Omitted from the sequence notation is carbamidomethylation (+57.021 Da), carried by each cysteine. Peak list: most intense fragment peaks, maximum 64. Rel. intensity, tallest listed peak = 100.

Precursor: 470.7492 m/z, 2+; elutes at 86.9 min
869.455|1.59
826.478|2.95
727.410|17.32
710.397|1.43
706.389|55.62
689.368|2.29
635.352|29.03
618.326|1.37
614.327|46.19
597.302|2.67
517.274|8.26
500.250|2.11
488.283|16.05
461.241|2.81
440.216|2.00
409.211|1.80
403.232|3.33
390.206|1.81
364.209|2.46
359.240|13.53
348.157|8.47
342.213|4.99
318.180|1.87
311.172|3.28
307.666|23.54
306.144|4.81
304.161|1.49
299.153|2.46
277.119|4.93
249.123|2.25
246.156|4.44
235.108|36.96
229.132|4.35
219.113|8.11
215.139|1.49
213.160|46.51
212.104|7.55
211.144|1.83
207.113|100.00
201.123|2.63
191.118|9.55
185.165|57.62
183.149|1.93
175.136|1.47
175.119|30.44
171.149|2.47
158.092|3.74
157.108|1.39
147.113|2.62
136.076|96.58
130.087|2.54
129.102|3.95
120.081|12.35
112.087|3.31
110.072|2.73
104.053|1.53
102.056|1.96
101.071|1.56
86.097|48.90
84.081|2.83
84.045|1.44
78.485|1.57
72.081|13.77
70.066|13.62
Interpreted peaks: y1 +R = 175.119, y2 +A = 246.156, y3 +L = 359.240, y4 +E = 488.283, y5 +F = 635.352, y5²⁺ = 318.180, y6 +A = 706.389, y7 +Y = 869.455, b2 +AY = 235.108, b3 +A = 306.144, y1-H2O = 157.108, y1-NH3 = 158.092, y2-NH3 = 229.132, y3-NH3 = 342.213, y5-NH3 = 618.326, y6-NH3 = 689.368, a2 = 207.113, internal-AF-CO = 191.118, internal-AF = 219.113, internal-FE-CO = 249.123, internal-FE = 277.119, internal-AFE = 348.157, internal-AFEL = 461.241, imm. E-H2O = 84.045, imm. L/I = 86.097, imm. E = 102.056, imm. R-NH3 = 112.087, imm. F = 120.081, imm. Y = 136.076
Ranking:
1. AYAFELAR (0.99)
Elemental formula: C44H65N11O12
Calculated monoisotopic mass: 939.4814 Da
Explained intensity: 64%
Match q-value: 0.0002
Organism: Caenorhabditis elegans
Precursor neutral mass: 939.484 Da
Stretches of unproven order: none

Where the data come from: The study's record names Caenorhabditis elegans and Homo sapiens. enzyme=trypsin. Mass spectrometer: Q Exactive HF. Fragmentation method: HCD.